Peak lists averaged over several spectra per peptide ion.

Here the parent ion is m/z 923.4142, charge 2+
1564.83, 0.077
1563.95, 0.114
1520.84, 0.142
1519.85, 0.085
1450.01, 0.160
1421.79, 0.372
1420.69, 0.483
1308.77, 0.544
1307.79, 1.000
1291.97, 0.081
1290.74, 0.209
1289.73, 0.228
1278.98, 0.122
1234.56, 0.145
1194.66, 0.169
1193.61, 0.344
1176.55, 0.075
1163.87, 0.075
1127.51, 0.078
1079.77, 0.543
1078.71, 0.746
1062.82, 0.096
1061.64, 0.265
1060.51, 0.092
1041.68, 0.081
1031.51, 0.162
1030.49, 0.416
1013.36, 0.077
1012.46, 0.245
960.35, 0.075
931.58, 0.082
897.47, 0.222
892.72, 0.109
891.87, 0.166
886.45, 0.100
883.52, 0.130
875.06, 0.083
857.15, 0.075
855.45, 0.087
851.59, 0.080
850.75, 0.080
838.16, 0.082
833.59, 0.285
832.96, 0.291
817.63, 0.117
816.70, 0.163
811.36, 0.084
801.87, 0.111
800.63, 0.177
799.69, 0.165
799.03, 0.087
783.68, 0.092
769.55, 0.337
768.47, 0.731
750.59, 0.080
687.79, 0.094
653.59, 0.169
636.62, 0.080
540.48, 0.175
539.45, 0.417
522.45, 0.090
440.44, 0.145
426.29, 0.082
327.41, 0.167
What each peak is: 768.47 -> y7 | 1030.49 -> y9 | 1193.61 -> y10 | 1307.79 -> y11 | 1420.69 -> y12 | 1519.85 -> y13 | 327.41 -> b3 | 426.29 -> b4 | 539.45 -> b5 | 653.59 -> b6 | 816.70 -> b7 | 931.58 -> b8 | 1078.71 -> b9 | 1563.95 -> b14 | 750.59 -> y7-18 | 897.47 -> y8-18 | 1176.55 -> y10-17 | 522.45 -> b5-17 | 636.62 -> b6-17 | 799.69 -> b7-17 | 1061.64 -> b9-17 | 540.48 -> b5 M+1 | 769.55 -> y7 M+1 | 1031.51 -> y9 M+1 | 1062.82 -> b9-17 M+1 | 1079.77 -> b9 M+1 | 1194.66 -> y10 M+1 | 1308.77 -> y11 M+1 | 1421.79 -> y12 M+1 | 1564.83 -> b14 M+1
Suggested sequence: VNIVINYDM(ox)PDSADTY, probability 0.99
PTMs: oxidation on M9
Calculated mass: 1844.8138 Da
Cleavages seen: 8 of 15

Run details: The sample analysed here came from Arabidopsis thaliana. Acquired with CID fragmentation. Fragments were measured at unit resolution, so match them within 0.5 m/z.